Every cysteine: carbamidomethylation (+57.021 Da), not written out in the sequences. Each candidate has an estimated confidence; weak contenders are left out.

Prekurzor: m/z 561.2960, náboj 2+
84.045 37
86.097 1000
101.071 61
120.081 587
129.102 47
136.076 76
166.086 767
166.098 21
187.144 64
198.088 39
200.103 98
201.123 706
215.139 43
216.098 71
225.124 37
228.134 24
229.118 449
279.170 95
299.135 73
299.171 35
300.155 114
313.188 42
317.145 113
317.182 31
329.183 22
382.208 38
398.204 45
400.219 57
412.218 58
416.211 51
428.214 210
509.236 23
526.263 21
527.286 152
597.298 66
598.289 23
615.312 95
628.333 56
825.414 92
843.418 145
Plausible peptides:
1) DIAQVTNTLF - very strong
Mods: none | Monoisotopic mass: 1120.5764 Da | Precursor error: +0.9 ppm | Share of listed intensity explained: 90% | Bond coverage: 7 of 9 | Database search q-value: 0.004 | Source protein: Calponin-homology (CH) domain-containing protein (PSYICH_LOCUS7591, A0A9P0CUG5) | Cleavage: one end was not made by the enzyme | Order taken from the database: D1-I2, N7-T8
Explained peaks: 86.097 imm(L/I), 166.086 y1, 201.123 a2, 120.081 imm(F), 229.118 b2, 428.214 b4, 527.286 b5, 843.418 b8, 300.155 b3, 317.145 internal-TNT, 200.103 internal-AQ, 279.170 y2, 825.414 b8-18, 299.135 internal-TNT-18, 216.098 internal-TN, 187.144 internal-TL-28, 101.071 imm(Q), 400.219 a4, 628.333 b6, 416.211 internal-VTNT, 215.139 internal-TL, 313.188 internal-IAQ, 198.088 internal-TN-18, 84.045 imm(Q-17), 299.171 internal-AQV, 228.134 internal-QV, 329.183 internal-QVT

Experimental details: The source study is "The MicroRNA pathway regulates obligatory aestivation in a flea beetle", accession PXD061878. Source species: Psylliodes chrysocephalus. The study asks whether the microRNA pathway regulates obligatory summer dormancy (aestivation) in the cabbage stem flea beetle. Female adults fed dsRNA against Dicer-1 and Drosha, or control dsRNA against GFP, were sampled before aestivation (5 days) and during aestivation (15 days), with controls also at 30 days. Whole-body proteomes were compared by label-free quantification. Recorded for this sample: material: whole body, adult females (pool of 4). Peptides were produced with trypsin as the protease. The mass spectrometer used was Q Exactive, with HCD as the fragmentation method.